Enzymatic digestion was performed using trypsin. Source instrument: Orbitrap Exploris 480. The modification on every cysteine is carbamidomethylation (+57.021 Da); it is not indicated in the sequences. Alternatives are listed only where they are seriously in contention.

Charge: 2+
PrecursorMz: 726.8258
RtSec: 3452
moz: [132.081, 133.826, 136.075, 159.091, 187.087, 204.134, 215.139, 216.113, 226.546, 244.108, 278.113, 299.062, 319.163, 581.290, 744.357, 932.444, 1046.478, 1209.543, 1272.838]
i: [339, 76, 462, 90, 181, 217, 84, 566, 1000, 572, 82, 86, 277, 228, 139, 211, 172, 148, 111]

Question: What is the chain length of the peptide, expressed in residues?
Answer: Its length is 12 residues.

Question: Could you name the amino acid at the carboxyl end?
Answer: Lysine (K)

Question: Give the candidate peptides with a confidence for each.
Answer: GWYNSTYYVDGK
Confidence: secure

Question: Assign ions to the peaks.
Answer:
mz,ion
204.134,y2
319.163,y3
581.290,y5
744.357,y6
932.444,y8
1046.478,y9
1209.543,y10
244.108,b2
216.113,a2
278.113,internal YN
136.075,immonium Y
159.091,immonium W

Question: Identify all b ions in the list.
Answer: b2.

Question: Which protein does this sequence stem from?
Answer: EF-hand domain-containing protein (JM64_06130, A0A172T413, Fervidobacterium pennivorans), residues 161 to 172; it is shared, with other genes numbering 3.